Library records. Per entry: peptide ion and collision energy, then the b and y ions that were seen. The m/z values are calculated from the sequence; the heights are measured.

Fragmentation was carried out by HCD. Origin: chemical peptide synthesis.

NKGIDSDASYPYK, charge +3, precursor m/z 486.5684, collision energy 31
147.113 52 y1
204.118 2 y3++
243.145 10 b2
264.642 2 b5++
285.650 5 y4++
300.167 5 b3
308.158 3 b6++
310.176 15 y2
364.684 2 y6++
365.672 4 b7++
407.229 100 y3
413.251 31 b4
528.278 13 b5
570.292 25 y4
615.310 5 b6
657.324 43 y5
728.361 24 y6
730.337 26 b7
801.374 3 b8
843.388 7 y7
888.406 3 b9
930.420 2 y8

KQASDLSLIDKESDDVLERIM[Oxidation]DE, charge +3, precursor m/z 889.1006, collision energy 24
148.060 8 y1
257.161 14 b2
263.087 12 y2
328.198 13 b3
410.123 25 y3
523.207 11 y4
530.257 24 b5
643.341 14 b6
664.856 49 b12++
679.308 31 y5
708.372 25 b13++
730.373 13 b7
765.886 100 b14++
797.867 37 y13++
808.351 45 y6
823.399 64 b15++
843.457 29 b8
855.380 31 y14++
872.934 47 b16++
911.922 12 y15++
921.435 59 y7
929.476 38 b17++
956.541 33 b9
993.997 22 b18++
1011.980 17 y17++
1020.503 29 y8
1068.522 48 y18++
1071.568 37 b10
1072.047 17 b19++
1128.589 32 b20++
1135.530 38 y9
1169.552 9 y20++
1205.071 85 y21++
1250.557 11 y10
1269.100 60 y22++
1466.631 12 y12

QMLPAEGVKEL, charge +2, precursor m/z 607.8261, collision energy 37
132.102 27 y1
260.106 91 b2
373.190 48 b3
389.239 77 y3
421.735 25 y8++
545.329 20 y5
674.372 24 y6
745.409 31 y7
842.462 100 y8
955.546 24 y9